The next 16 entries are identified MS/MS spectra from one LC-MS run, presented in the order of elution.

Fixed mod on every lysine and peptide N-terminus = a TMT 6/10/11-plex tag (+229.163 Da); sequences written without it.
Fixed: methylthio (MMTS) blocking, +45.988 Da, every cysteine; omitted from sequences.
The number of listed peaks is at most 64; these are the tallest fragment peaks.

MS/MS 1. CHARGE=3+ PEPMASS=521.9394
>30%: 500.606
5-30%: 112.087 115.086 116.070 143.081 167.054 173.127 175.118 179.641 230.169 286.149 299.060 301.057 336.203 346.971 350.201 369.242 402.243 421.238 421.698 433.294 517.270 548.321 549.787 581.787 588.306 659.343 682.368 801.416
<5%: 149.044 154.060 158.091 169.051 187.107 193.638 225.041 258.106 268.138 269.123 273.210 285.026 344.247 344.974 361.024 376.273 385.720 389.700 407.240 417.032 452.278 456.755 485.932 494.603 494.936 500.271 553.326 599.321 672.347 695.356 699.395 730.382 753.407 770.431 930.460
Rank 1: RM[Oxidation]TEAAAADVQR
Estimated confidence: 0.99
Bonds covered: 9 of 11; Source protein: Cytosolic non-specific dipeptidase (Cndp2, Q6Q0N1); Taxon: Rattus norvegicus
Matched peaks: 175.118: y1; 402.243: y3; 517.270: y4; 588.306: y5; 659.343: y6; 730.382: y7; 801.416: y8; 930.460: y9; 193.638: b1++; 581.787: b9++; 695.356: b11++; 158.091: y1-NH3; 286.149: y2-NH3; 699.395: b4-CH4SO; 770.431: b5-CH4SO; 500.606: precursor-CH4SO+++; 258.106: internal AAD; 112.087: imm R-NH3; 230.169: intact tag

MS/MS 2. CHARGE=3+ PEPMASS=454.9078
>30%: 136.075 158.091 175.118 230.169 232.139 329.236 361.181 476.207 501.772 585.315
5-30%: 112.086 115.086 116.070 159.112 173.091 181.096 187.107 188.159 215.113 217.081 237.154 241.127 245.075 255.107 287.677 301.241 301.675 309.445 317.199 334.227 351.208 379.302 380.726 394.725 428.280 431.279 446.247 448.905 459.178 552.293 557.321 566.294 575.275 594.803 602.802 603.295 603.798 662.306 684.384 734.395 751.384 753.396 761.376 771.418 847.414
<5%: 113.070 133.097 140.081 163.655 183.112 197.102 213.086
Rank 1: SREVSVDEGR
Estimated confidence: 0.99
Bonds covered: 9 of 9
Matched peaks: 175.118: y1; 232.139: y2; 361.181: y3; 181.096: y3++; 476.207: y4; 575.275: y5; 662.306: y6; 761.376: y7; 317.199: b1; 237.154: b2++; 301.675: b3++; 351.208: b4++; 394.725: b5++; 501.772: b7++; 566.294: b8++; 594.803: b9++; 158.091: y1-NH3; 215.113: y2-NH3; 459.178: y4-NH3; 585.315: b3-NH3; 684.384: b4-NH3; 771.418: b5-NH3; 448.905: precursor-H2O+++; 159.112: internal VS-CO; 187.107: internal VS; 217.081: internal DE-CO; 245.075: internal DE; 112.086: imm R-NH3; 230.169: intact tag

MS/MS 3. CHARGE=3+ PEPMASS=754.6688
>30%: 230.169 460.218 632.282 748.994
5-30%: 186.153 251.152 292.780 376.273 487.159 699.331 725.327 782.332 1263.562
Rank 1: RDTDSDTQDANDSSCK
Estimated confidence: 0.90
Bonds covered: 5 of 15
Matched peaks: 376.273: y1; 699.331: y4; 251.152: b2++; 460.218: b6++; 1263.562: b9; 632.282: b9++; 782.332: b12++; 748.994: precursor-NH3+++; 230.169: intact tag

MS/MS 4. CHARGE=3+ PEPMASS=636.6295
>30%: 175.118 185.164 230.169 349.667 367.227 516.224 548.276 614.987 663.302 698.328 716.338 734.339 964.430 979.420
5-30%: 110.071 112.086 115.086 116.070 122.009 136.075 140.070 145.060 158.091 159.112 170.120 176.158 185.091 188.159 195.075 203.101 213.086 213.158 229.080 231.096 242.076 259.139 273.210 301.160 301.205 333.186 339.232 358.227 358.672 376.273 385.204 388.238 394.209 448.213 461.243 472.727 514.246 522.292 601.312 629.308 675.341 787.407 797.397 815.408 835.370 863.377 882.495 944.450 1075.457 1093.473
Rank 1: HCLSVETEADSGQTR
Estimated confidence: 0.99
Bonds covered: 12 of 14; Source protein: Rho guanine nucleotide exchange factor 25 (Arhgef25, Q6P720); Taxon: Rattus norvegicus
Matched peaks: 175.118: y1; 461.243: y4; 548.276: y5; 663.302: y6; 734.339: y7; 863.377: y8; 964.430: y9; 1093.473: y10; 367.227: b1; 516.224: b2; 629.308: b3; 716.338: b4; 358.672: b4++; 815.408: b5; 944.450: b6; 472.727: b6++; 158.091: y1-NH3; 259.139: y2-NH3; 1075.457: y10-H2O; 698.328: b4-H2O; 349.667: b4-H2O++; 797.397: b5-H2O; 514.246: b7-H2O++; 339.232: a1; 601.312: a3; 787.407: a5; 145.060: internal SG; 203.101: internal ET-CO; 213.086: internal ET-H2O; 231.096: internal ET; 110.071: imm H; 112.086: imm R-NH3; 230.169: intact tag

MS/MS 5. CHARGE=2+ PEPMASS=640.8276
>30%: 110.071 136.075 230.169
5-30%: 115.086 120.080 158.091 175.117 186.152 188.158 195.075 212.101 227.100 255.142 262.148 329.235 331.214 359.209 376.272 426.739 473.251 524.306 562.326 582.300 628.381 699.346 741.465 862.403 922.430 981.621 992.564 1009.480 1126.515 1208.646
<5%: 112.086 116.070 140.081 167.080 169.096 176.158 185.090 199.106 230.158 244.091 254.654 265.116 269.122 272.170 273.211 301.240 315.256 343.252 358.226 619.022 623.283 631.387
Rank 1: ENPEYFPR
Estimated confidence: 0.90
Bonds covered: 6 of 7
Matched peaks: 175.117: y1; 272.170: y2; 582.300: y4; 922.430: y7; 359.209: b1; 473.251: b2; 699.346: b4; 862.403: b5; 1009.480: b6; 158.091: y1-NH3; 255.142: y2-NH3; 331.214: a1; 112.086: imm R-NH3; 120.080: imm F; 136.075: imm Y; 230.169: intact tag

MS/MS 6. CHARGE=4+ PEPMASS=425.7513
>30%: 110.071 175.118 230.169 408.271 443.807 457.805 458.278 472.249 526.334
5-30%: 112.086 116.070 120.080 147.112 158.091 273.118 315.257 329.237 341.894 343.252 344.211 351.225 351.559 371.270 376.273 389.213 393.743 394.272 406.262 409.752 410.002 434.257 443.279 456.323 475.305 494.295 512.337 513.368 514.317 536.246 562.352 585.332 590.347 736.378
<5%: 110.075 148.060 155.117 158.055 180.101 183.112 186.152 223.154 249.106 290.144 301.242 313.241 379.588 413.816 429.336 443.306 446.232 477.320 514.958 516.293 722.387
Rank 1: IDKVHLM[Oxidation]VDR
Estimated confidence: 0.99
Bonds covered: 9 of 9; Source protein: Ectonucleotide pyrophosphatase/phosphodiesterase family member 3 (Enpp3, P97675); Taxon: Rattus norvegicus
Matched peaks: 175.118: y1; 290.144: y2; 389.213: y3; 536.246: y4; 343.252: b1; 458.278: b2; 408.271: b3++; 457.805: b4++; 526.334: b5++; 351.225: b5+++; 158.091: y1-NH3; 273.118: y2-NH3; 472.249: y4-CH4SO; 585.332: y5-CH4SO; 722.387: y6-CH4SO; 315.257: a1; 409.752: precursor-CH4SO++++; 110.071: imm H; 112.086: imm R-NH3; 230.169: intact tag; 351.559: b5+++ 13C; 410.002: precursor-CH4SO++++ 13C

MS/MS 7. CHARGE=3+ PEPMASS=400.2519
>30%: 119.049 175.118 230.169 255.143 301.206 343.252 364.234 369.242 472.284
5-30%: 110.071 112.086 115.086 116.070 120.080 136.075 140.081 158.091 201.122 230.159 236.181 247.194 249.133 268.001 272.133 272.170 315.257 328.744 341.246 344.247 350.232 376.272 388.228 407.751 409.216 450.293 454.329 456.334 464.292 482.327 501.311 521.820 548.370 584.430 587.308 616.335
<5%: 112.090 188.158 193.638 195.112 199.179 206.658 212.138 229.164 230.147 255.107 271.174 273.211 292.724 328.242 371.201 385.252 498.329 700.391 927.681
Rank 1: RLLDSLPR
Estimated confidence: 0.99
Bonds covered: 7 of 7
Matched peaks: 175.118: y1; 272.170: y2; 385.252: y3; 472.284: y4; 587.308: y5; 700.391: y6; 193.638: b1++; 364.234: b4++; 407.751: b5++; 464.292: b6++; 158.091: y1-NH3; 255.143: y2-NH3; 482.327: b2-NH3; 584.430: a3; 112.086: imm R-NH3; 230.169: intact tag

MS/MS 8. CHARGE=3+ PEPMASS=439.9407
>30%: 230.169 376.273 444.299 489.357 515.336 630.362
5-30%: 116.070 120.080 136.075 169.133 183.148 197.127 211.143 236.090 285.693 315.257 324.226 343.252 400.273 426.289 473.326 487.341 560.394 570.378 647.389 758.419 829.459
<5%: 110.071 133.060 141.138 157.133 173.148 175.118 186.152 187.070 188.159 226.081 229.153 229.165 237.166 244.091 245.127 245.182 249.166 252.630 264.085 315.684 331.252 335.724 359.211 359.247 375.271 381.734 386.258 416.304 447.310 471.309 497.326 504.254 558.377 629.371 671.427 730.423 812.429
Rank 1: ITADQALK
Estimated confidence: 0.99
Bonds covered: 7 of 7
Matched peaks: 376.273: y1; 489.357: y2; 245.182: y2++; 560.394: y3; 343.252: b1; 444.299: b2; 515.336: b3; 630.362: b4; 758.419: b5; 829.459: b6; 359.247: y1-NH3; 671.427: y4-NH3; 426.289: b2-H2O; 497.326: b3-H2O; 812.429: b6-NH3; 315.257: a1; 416.304: a2; 487.341: a3; 730.423: a5; 187.070: internal AD; 244.091: internal DQ; 230.169: intact tag

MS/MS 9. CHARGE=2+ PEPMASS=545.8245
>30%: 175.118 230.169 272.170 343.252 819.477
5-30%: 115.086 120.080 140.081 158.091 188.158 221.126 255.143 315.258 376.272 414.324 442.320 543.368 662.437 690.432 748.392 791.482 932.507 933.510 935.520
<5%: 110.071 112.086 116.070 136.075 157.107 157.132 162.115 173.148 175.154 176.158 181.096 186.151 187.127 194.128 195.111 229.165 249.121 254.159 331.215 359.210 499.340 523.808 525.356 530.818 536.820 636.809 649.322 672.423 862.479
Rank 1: LVTFEPR
Estimated confidence: 0.99
Bonds covered: 6 of 6
Matched peaks: 175.118: y1; 272.170: y2; 649.322: y5; 748.392: y6; 343.252: b1; 442.320: b2; 543.368: b3; 690.432: b4; 819.477: b5; 157.107: y1-H2O; 158.091: y1-NH3; 254.159: y2-H2O; 255.143: y2-NH3; 525.356: b3-H2O; 672.423: b4-H2O; 315.258: a1; 414.324: a2; 662.437: a4; 791.482: a5; 536.820: precursor-H2O++; 221.126: internal TF-CO; 249.121: internal TF; 112.086: imm R-NH3; 120.080: imm F; 230.169: intact tag

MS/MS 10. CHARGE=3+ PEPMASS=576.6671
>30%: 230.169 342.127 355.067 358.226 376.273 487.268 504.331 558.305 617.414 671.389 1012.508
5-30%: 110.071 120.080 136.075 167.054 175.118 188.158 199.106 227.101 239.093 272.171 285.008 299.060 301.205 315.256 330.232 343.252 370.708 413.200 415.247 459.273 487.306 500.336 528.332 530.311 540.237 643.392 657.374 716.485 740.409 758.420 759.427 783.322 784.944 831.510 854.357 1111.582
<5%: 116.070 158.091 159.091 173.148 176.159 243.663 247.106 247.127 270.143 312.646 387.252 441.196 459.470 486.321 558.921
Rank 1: QEAIPEDVIQK
Estimated confidence: 0.99
Bonds covered: 9 of 10
Matched peaks: 376.273: y1; 504.331: y2; 617.414: y3; 716.485: y4; 831.510: y5; 358.226: b1; 487.268: b2; 558.305: b3; 671.389: b4; 1012.508: b7; 1111.582: b8; 486.321: y2-H2O; 487.306: y2-NH3; 330.232: a1; 459.273: a2; 530.311: a3; 643.392: a4; 199.106: internal PE-CO; 227.101: internal PE; 342.127: internal PED; 441.196: internal PEDV; 230.169: intact tag
Another precursor seems to contribute: AGGIETIANEYSDR (3+), giving 175.118: y1; 415.247: b3; 528.332: b4; 540.237: y4; 657.374: b5; 758.420: b6; 783.322: y6; 854.357: y7

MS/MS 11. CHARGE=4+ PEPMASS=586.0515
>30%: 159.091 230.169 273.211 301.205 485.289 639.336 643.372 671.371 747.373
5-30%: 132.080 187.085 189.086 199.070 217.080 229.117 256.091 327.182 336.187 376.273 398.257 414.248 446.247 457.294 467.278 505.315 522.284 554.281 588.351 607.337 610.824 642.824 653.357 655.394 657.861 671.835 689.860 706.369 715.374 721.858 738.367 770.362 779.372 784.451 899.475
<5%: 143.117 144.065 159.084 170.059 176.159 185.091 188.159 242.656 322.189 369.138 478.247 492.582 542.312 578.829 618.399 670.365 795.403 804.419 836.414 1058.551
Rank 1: APSWIDTGLSEM[Oxidation]RM[Oxidation]EK
Estimated confidence: 0.99
Bonds covered: 10 of 15; Source protein: Alpha-crystallin B chain (Cryab, P23928); Taxon: Rattus norvegicus
Matched peaks: 376.273: y1; 505.315: y2; 478.247: y5++; 642.824: y8++; 721.858: y10++; 779.372: y11++; 301.205: b1; 398.257: b2; 485.289: b3; 671.371: b4; 784.451: b5; 899.475: b6; 588.351: y3-CH4SO; 446.247: y5-CH4SO++; 610.824: y8-CH4SO++; 689.860: y10-CH4SO++; 747.373: y11-CH4SO++; 770.362: y11-H2O++; 467.278: b3-H2O; 653.357: b4-H2O; 836.414: b13-H2O++; 273.211: a1; 457.294: a3; 643.372: a4; 185.091: internal PS; 189.086: internal DT-CO; 199.070: internal DT-H2O; 217.080: internal DT; 229.117: internal ID; 159.091: imm W; 230.169: intact tag

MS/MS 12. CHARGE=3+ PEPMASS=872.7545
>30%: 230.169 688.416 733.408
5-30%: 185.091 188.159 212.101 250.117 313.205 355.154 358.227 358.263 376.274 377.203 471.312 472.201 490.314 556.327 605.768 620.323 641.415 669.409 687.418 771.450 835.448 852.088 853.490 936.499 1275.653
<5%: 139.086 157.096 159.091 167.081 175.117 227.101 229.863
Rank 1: M[Oxidation]VSGLPSTADACQQTM[Oxidation]PTNK
Estimated confidence: 0.90
Bonds covered: 9 of 19; Source protein: SPATS2-like protein (Spats2l, Q5U2T3); Taxon: Rattus norvegicus
Matched peaks: 376.274: y1; 490.314: y2; 688.416: y4; 835.448: y5; 936.499: y6; 377.203: b1; 620.323: b4; 733.408: b5; 1275.653: b11; 358.263: y1-H2O; 771.450: y5-CH4SO; 556.327: b4-CH4SO; 669.409: b5-CH4SO; 853.490: b7-CH4SO; 157.096: internal PS-CO; 167.081: internal PS-H2O; 185.091: internal PS; 472.201: internal PSTAD; 230.169: intact tag

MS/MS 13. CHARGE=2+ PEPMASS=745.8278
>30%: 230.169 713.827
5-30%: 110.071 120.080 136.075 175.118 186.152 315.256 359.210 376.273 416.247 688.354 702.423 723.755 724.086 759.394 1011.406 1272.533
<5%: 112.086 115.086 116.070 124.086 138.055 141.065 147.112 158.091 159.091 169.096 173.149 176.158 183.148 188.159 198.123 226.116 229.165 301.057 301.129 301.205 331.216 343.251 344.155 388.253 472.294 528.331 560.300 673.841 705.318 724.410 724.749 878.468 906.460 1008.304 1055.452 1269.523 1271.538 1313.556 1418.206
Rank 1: WGSQAFCNM[Oxidation]R
Estimated confidence: 0.90
Bonds covered: 7 of 9
Matched peaks: 175.118: y1; 416.247: b1; 560.300: b3; 688.354: b4; 759.394: b5; 906.460: b6; 1055.452: b7; 158.091: y1-NH3; 1011.406: y9-CH4SO; 388.253: a1; 878.468: a6; 713.827: precursor-CH4SO++; 112.086: imm R-NH3; 120.080: imm F; 159.091: imm W; 230.169: intact tag

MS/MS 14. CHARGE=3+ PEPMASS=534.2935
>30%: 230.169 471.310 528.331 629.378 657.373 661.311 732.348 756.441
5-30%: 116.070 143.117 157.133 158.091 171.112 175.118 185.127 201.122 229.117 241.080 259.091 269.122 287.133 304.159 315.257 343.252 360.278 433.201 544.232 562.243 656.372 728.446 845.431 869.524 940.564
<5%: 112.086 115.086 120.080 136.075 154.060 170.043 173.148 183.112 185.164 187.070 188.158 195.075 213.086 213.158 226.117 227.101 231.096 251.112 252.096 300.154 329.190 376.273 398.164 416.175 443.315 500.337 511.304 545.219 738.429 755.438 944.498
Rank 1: LQGEVLAVEEER
Estimated confidence: 0.99
Bonds covered: 11 of 11; Source protein: Pleckstrin homology-like domain family B member 1 (Phldb1, Q63312); Taxon: Rattus norvegicus
Matched peaks: 175.118: y1; 304.159: y2; 433.201: y3; 562.243: y4; 661.311: y5; 732.348: y6; 845.431: y7; 944.498: y8; 343.252: b1; 471.310: b2; 528.331: b3; 657.373: b4; 756.441: b5; 869.524: b6; 940.564: b7; 158.091: y1-NH3; 287.133: y2-NH3; 416.175: y3-NH3; 544.232: y4-H2O; 545.219: y4-NH3; 511.304: b3-NH3; 738.429: b5-H2O; 315.257: a1; 443.315: a2; 500.337: a3; 629.378: a4; 728.446: a5; 143.117: internal AV-CO; 157.133: internal LA-CO; 171.112: internal AV; 185.127: internal LA; 185.164: internal VL-CO; 187.070: internal GE; 201.122: internal EV-CO; 213.158: internal VL; 229.117: internal EV; 231.096: internal EE-CO; 241.080: internal EE-H2O; 259.091: internal EE; 300.154: internal AVE; 112.086: imm R-NH3; 230.169: intact tag

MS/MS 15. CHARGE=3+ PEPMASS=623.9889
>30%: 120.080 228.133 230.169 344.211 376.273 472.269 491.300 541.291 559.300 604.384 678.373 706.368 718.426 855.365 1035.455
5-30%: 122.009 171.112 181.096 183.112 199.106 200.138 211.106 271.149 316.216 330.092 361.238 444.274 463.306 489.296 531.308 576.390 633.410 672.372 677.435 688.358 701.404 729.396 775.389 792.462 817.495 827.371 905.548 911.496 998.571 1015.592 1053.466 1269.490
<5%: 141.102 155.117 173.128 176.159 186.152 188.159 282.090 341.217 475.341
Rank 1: NQSFCPTVNLDK
Estimated confidence: 0.99
Bonds covered: 10 of 11
Matched peaks: 376.273: y1; 491.300: y2; 604.384: y3; 718.426: y4; 817.495: y5; 1015.592: y7; 344.211: b1; 472.269: b2; 559.300: b3; 706.368: b4; 855.365: b5; 1053.466: b7; 701.404: y4-NH3; 998.571: y7-NH3; 541.291: b3-H2O; 688.358: b4-H2O; 1035.455: b7-H2O; 316.216: a1; 444.274: a2; 531.308: a3; 678.373: a4; 827.371: a5; 171.112: internal PT-CO; 181.096: internal PT-H2O; 199.106: internal PT; 200.138: internal NL-CO; 228.133: internal NL; 120.080: imm F; 230.169: intact tag

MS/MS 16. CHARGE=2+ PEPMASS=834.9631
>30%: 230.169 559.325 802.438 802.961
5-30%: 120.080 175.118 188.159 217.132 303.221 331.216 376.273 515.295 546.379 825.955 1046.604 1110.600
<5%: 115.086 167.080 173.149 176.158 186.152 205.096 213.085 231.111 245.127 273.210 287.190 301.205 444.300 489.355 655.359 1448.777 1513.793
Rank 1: TLDPFETM[Oxidation]LK
Estimated confidence: 0.98
Bonds covered: 5 of 9; Source protein: Cytochrome P450 20A1 (Cyp20a1, Q6P7D4); Taxon: Rattus norvegicus
Matched peaks: 376.273: y1; 489.355: y2; 1110.600: y7; 331.216: b1; 444.300: b2; 559.325: b3; 1046.604: y7-CH4SO; 303.221: a1; 802.961: precursor-CH4SO++; 825.955: precursor-H2O++; 120.080: imm F; 230.169: intact tag

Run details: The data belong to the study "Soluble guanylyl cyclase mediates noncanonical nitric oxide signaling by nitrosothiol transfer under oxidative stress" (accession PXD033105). The study's record names Mus musculus and Rattus norvegicus. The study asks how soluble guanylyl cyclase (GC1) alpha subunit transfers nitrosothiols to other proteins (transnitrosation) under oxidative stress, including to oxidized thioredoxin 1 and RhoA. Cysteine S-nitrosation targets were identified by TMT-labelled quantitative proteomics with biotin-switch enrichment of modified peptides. Proteins were digested with trypsin. Instrument | Q Exactive HF.